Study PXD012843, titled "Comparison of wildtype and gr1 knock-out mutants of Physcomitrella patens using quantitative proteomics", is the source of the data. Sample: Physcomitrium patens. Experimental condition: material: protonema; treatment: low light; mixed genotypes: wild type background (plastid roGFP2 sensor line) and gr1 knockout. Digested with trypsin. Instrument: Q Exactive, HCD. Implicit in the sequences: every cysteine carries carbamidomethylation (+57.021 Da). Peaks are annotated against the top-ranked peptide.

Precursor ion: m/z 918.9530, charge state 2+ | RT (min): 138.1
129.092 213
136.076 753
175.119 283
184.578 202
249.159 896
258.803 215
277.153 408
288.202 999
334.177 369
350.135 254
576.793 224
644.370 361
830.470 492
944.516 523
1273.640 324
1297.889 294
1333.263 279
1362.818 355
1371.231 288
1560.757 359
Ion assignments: immonium Y (136.076) | y1 (175.119) | a2 (249.159) | b2 (277.153) | y2 (288.202) | b3 (334.177) | internal YGE (350.135) | y5 (644.370) | y7 (830.470) | y8 (944.516) | y11 (1273.640) | y14 (1560.757)
Plausible peptides: {"IYGETDDVNSVQLDIR": "99%"}
Elemental formula: C78H125N21O30
Precursor error: +0.7 ppm
Matched intensity: 74%
Backbone bonds with an ion: 8 of 15
Measured neutral mass: 1835.891 Da
Residues the ladder does not order: I1-Y2, E4-T5, D6-V8, S10-V11, Q12-D14